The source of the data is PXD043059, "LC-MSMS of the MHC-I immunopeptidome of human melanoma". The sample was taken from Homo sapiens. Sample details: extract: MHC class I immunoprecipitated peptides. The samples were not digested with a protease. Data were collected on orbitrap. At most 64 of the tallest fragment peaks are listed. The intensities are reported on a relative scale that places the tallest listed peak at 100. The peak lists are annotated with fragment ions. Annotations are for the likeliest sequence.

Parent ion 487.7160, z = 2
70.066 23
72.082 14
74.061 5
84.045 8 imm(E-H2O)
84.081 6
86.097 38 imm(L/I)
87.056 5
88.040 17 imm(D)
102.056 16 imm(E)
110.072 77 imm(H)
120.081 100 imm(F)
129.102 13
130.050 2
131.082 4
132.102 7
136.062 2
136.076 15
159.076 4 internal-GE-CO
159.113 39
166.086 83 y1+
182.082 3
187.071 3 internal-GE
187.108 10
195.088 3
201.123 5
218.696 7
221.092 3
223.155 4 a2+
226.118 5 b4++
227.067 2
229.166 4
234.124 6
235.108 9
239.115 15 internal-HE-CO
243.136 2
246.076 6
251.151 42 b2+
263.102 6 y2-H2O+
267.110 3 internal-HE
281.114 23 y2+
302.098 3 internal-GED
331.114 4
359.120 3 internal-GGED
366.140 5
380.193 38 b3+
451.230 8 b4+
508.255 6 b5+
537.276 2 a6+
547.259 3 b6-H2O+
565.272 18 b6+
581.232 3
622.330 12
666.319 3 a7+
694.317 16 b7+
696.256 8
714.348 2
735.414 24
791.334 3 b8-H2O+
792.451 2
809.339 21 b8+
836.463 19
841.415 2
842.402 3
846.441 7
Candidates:
* LHEAGGEDF - 99%
Modifications: none; Calculated monoisotopic mass: 973.4141 Da; Mass error: +3.4 ppm; Matched intensity: 66%; Backbone bonds with an ion: 7 of 8; Source protein: RNA-binding protein 8A (RBM8A, Q9Y5S9); Taxon: Homo sapiens; Precursor neutral mass: 973.417 Da